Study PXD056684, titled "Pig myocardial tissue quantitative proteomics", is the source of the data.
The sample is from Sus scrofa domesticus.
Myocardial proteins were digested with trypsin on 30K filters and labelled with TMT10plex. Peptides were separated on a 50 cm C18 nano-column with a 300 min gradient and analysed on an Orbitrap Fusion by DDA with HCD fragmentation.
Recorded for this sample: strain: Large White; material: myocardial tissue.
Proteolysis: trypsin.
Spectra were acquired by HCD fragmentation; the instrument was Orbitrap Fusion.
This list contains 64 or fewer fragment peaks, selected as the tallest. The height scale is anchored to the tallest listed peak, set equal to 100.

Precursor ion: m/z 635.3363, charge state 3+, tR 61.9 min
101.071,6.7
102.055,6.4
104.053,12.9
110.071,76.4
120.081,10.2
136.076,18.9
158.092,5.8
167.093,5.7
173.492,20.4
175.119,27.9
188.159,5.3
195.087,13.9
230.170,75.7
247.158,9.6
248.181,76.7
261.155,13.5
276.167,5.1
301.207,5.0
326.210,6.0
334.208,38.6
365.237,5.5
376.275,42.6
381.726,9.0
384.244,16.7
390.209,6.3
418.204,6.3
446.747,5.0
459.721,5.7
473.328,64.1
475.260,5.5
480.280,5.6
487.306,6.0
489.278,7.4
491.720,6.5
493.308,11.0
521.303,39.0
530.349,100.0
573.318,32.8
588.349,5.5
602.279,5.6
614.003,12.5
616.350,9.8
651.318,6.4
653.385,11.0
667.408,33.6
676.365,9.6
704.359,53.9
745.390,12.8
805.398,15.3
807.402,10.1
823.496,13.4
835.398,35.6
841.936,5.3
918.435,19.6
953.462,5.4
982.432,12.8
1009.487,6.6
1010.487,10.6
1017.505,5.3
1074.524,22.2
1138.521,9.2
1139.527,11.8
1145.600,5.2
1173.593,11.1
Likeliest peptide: (tmt)-AGTNMMM(ox)VGVHGPK(tmt) (high)
Mods: a TMT 6/10/11-plex tag on the N-terminus, oxidation on M7 and a TMT 6/10/11-plex tag on K14
Monoisotopic mass: 1902.9884 Da
Error: -0.7 ppm
Matched intensity: 62%
Residues the ladder does not order: G2-N4
Fragment assignments: {"104.053": "imm(M)", "110.071": "imm(H)", "167.093": "internal HG-CO", "195.087": "internal HG", "230.170": "tag ion", "301.207": "b1", "334.208": "y4++", "376.275": "y1", "473.328": "y2", "530.349": "y3", "573.318": "b4", "614.003": "prec-CH4SO+++", "667.408": "y4", "676.365": "a5", "704.359": "b5", "807.402": "a6", "823.496": "y6", "835.398": "b6", "918.435": "b7-CH4SO", "982.432": "b7", "1017.505": "b8-CH4SO", "1074.524": "b9-CH4SO", "1138.521": "b9", "1139.527": "b9 iso1", "1173.593": "b10-CH4SO"}
Probable second peptide in the scan: (tmt)-PGHLQEGFGC(cam)VVTNR/3 at m/z 633.99, with y1 175.119, b2 384.244, y3 390.209, y4 489.278, b3 521.303, y5 588.349, y7 805.398, y9 1009.487